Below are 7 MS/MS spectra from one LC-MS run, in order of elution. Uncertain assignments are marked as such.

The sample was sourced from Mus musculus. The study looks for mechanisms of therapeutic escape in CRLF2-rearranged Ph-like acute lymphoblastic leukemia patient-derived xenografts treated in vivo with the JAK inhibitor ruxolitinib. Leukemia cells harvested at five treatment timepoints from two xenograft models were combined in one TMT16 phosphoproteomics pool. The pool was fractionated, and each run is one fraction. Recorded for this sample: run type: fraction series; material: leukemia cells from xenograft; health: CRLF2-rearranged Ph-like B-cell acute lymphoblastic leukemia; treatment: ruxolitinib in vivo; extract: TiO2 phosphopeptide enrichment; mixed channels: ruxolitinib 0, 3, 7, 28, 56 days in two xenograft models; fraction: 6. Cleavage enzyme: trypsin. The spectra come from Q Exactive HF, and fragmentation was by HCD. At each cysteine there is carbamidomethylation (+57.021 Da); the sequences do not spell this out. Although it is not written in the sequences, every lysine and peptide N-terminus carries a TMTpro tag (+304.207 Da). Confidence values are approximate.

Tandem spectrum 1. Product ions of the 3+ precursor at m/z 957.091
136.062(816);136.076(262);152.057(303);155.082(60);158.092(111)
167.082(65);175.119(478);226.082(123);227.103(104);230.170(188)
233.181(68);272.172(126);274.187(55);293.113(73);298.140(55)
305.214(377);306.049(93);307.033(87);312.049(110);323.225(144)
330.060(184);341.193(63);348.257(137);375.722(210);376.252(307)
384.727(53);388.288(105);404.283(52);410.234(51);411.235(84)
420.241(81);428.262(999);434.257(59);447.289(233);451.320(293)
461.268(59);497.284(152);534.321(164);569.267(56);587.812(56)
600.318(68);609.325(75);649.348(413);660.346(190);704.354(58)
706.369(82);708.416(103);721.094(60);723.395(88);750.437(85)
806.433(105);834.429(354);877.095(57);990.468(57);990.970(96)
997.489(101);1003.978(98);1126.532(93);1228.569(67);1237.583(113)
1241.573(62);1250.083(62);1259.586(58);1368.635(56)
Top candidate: AASDGQYENQSPEATS[Phospho]PRS[Phospho]PGVR as its M+1 isotope, likely / AASDGQYENQS[Phospho]PEATSPRS[Phospho]PGVR as its M+1 isotope, long shot / AASDGQYENQSPEAT[Phospho]SPRS[Phospho]PGVR as its M+1 isotope, long shot
Source protein: Tensin-1 (Tns1, E9Q0S6)
Organism: Mus musculus
Marked peaks (best match): [(428.262, "y4"), (175.119, "y1"), (649.348, "b4"), (305.214, "tag ion"), (834.429, "b6"), (376.252, "b1"), (136.076, "immonium Y"), (447.289, "b2"), (375.722, "y7-H3PO4²⁺"), (534.321, "b3"), (497.284, "y5-H3PO4"), (348.257, "a1"), (158.092, "y1-NH3"), (806.433, "a6"), (227.103, "PE internal"), (997.489, "b7"), (1126.532, "b8"), (750.437, "y7-H3PO4"), (411.235, "y4-NH3"), (706.369, "b5"), (293.113, "YE internal"), (155.082, "PG internal"), (1368.635, "b10"), (274.187, "y2"), (298.140, "PEA internal")]

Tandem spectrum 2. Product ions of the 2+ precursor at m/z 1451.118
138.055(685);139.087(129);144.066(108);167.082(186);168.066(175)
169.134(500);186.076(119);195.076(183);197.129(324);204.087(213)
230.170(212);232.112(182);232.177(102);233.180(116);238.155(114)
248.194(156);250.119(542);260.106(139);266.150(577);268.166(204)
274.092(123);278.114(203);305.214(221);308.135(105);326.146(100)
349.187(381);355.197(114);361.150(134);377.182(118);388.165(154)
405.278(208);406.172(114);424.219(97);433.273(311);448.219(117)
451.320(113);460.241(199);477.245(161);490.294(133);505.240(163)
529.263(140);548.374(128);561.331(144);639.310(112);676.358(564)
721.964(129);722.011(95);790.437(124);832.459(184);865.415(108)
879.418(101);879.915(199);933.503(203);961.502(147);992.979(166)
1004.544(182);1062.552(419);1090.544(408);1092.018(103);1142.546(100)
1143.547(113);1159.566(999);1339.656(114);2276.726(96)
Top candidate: QGADREES[Phospho]PM[Oxidation]TGVCVQQS[Phospho]PVASS as its M+1 isotope, very likely
Formula: C104[13C]7H185N31[15N]2O49P2S2
Source protein: Dual specificity tyrosine-phosphorylation-regulated kinase 1A (Dyrk1a, Q61214)
Organism: Mus musculus
Order taken from the database: S8-S18, P19-S23
Marked peaks: [(1159.566, "b8-H3PO4"), (676.358, "b4"), (1062.552, "a7"), (1090.544, "b7"), (433.273, "b1"), (305.214, "tag ion"), (405.278, "a1"), (268.166, "PVA internal"), (933.503, "a6"), (460.241, "y5"), (832.459, "b5"), (388.165, "CVQ internal"), (961.502, "b6"), (561.331, "b3"), (529.263, "y6-H3PO4"), (490.294, "b2"), (355.197, "PVAS internal"), (1143.547, "y11-H3PO4")]

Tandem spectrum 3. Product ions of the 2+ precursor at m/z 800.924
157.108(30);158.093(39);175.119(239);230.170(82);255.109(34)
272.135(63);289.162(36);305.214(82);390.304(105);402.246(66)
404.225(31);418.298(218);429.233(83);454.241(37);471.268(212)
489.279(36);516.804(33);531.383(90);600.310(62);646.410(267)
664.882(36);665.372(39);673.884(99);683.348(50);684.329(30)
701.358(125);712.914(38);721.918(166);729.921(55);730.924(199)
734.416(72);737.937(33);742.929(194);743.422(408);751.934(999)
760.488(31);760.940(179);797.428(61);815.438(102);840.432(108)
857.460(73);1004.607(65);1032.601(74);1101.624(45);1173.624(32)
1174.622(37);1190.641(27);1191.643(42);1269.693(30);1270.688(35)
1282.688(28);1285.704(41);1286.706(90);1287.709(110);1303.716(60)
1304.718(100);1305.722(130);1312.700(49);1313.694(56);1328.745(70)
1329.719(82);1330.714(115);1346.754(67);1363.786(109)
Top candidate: unknown

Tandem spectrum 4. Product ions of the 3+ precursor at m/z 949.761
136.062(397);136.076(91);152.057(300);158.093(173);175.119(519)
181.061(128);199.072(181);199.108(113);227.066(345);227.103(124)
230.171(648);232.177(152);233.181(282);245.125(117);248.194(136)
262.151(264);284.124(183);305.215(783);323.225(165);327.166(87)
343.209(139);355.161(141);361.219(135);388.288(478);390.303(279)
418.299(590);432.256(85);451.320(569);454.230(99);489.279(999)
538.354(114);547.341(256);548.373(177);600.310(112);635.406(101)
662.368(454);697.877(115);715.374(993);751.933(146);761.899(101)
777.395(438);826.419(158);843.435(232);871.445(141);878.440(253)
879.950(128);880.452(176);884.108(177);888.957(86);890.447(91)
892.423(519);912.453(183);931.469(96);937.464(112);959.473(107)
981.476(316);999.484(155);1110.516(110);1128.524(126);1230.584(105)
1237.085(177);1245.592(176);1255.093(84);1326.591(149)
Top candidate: LEDDDKS[Phospho]EESS[Phospho]QPEGAVSR as its M+1 isotope, very likely / LEDDDKS[Phospho]EES[Phospho]SQPEGAVSR as its M+1 isotope, long shot
Formula: C98[13C]14H184N26[15N]4O51P2
Source protein: Chromodomain helicase DNA binding protein 7 (Chd7, A0A1Y7VIV0)
Organism: Mus musculus
Order taken from the database: K6-S11, P13-E14
Marked peaks (best match): [(489.279, "y5"), (715.374, "y7"), (305.215, "tag ion"), (418.299, "b1"), (175.119, "y1"), (892.423, "b5"), (662.368, "b3"), (777.395, "b4"), (390.303, "a1"), (262.151, "y2"), (547.341, "b2"), (843.435, "y8"), (912.453, "y9-H3PO4"), (284.124, "PEG internal"), (158.093, "y1-NH3"), (999.484, "y10-H3PO4"), (355.161, "QPE internal"), (343.209, "y3-H2O"), (361.219, "y3"), (1128.524, "y11-H3PO4"), (227.103, "PE internal"), (245.125, "y2-NH3"), (199.108, "PE-CO internal"), (600.310, "y6-H2O"), (761.899, "b8-H3PO4²⁺"), (454.230, "PEGAV internal"), (432.256, "y4")]

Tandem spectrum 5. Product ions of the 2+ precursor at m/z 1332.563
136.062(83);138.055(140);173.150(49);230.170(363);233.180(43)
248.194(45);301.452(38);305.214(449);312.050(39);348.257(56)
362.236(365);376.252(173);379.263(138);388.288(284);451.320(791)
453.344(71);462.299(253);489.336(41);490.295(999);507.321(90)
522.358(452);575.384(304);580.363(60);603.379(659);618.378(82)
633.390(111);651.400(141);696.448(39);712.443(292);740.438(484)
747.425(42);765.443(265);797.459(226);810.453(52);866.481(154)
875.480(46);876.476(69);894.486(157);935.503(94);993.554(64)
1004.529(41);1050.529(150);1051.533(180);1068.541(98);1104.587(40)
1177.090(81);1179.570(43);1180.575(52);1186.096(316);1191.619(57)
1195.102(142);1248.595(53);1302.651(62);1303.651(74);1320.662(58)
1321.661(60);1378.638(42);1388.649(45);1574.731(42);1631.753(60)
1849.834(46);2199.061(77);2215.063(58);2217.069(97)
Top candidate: GQLHGS[Phospho]S[Phospho]DES[Phospho]EVENEAK, very likely
Formula: C88[13C]14H167N24[15N]4O48P3
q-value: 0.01
Source protein: U3 small nucleolar RNA-associated protein 18 homolog (Utp18, Q5SSI6)
Organism: Mus musculus
Order taken from the database: S6-E11
Marked peaks: [(490.295, "b2"), (451.320, "y1"), (603.379, "b3"), (740.438, "b4"), (522.358, "y2"), (305.214, "tag ion"), (362.236, "b1"), (575.384, "a3"), (712.443, "a4"), (765.443, "y4"), (462.299, "a2"), (797.459, "b5"), (894.486, "y5"), (866.481, "b6-H3PO4"), (651.400, "y3"), (633.390, "y3-H2O"), (876.476, "y5-H2O"), (993.554, "y6"), (1321.661, "y9-H3PO4 M+1"), (1320.662, "y9-H3PO4"), (1191.619, "y8-H3PO4"), (747.425, "y4-H2O"), (1104.587, "y7-H2O")]

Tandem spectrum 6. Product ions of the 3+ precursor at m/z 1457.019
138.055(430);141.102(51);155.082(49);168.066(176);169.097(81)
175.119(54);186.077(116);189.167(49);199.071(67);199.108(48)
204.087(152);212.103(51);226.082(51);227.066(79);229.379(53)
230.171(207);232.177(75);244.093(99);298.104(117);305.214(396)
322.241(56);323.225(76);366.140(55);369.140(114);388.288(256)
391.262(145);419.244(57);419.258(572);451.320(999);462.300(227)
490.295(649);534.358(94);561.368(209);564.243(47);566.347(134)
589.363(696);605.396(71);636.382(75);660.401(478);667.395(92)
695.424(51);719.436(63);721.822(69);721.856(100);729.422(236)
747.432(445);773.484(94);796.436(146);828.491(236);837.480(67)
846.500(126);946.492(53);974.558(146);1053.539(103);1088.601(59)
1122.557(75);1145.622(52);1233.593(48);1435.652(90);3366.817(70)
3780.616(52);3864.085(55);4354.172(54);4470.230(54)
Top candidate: NAVASVQNGPGGGTS[Phospho]SSSIGNASKSDES[Phospho]GAEETDK as its M+1 isotope, long shot / NAVASVQNGPGGGTSSSSIGNASKS[Phospho]DES[Phospho]GAEETDK as its M+1 isotope, long shot / NAVASVQNGPGGGTSSSSIGNAS[Phospho]KSDES[Phospho]GAEETDK as its M+1 isotope, long shot / NAVASVQNGPGGGTSS[Phospho]SSIGNASKSDES[Phospho]GAEETDK as its M+1 isotope, long shot
Marked peaks (best match): [(451.320, "y1"), (589.363, "b3"), (490.295, "b2"), (419.258, "b1"), (660.401, "b4"), (747.432, "b5"), (305.214, "tag ion"), (729.422, "b5-H2O"), (828.491, "b6-H2O"), (462.300, "a2"), (561.368, "a3"), (796.436, "y4"), (974.558, "b7"), (391.262, "a1"), (566.347, "y2"), (846.500, "b6"), (1053.539, "y7"), (667.395, "y3"), (1122.557, "y8-H3PO4"), (719.436, "a5"), (1088.601, "b8"), (1145.622, "b9"), (212.103, "GPG internal"), (155.082, "GP internal")]

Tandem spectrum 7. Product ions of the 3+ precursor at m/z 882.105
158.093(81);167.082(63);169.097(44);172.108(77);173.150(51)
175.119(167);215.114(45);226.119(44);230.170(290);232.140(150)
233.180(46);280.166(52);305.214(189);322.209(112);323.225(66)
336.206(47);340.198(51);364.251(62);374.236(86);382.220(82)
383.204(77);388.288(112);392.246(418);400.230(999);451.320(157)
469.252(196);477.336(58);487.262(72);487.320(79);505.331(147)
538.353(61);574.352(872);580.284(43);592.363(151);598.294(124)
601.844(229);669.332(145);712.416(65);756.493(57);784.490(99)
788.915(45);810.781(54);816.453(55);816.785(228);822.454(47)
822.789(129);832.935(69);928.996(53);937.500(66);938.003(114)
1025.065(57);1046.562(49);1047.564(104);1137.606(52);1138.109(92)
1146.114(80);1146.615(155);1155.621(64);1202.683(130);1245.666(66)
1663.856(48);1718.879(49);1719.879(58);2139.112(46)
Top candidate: SLS[Phospho]PLSGTTDTKAES[Phospho]PAGR as its M+1 isotope, near certain
Formula: C93[13C]14H183N25[15N]4O43P2
Source protein: Apoptotic chromatin condensation inducer in the nucleus (Acin1, Q9JIX8)
Organism: Mus musculus
Order taken from the database: S3-S15, P16-A17
Marked peaks: [(400.230, "y4"), (574.352, "b3-H3PO4"), (392.246, "b1"), (601.844, "y9-H3PO4²⁺"), (469.252, "y5-H3PO4"), (305.214, "tag ion"), (175.119, "y1"), (232.140, "y2"), (505.331, "b2"), (669.332, "y7-H3PO4"), (1202.683, "y9-H3PO4"), (598.294, "y6-H3PO4"), (938.003, "y16-H3PO4²⁺ M+1"), (784.490, "b5-H3PO4"), (382.220, "y4-H2O"), (158.093, "y1-NH3"), (487.320, "b2-H2O"), (383.204, "y4-NH3"), (937.500, "y16-H3PO4²⁺"), (1245.666, "b10-H3PO4"), (364.251, "a1"), (477.336, "a2"), (1663.856, "y14-H3PO4"), (788.915, "y13-H3PO4²⁺"), (215.114, "y2-NH3"), (226.119, "PAG internal"), (169.097, "PA internal")]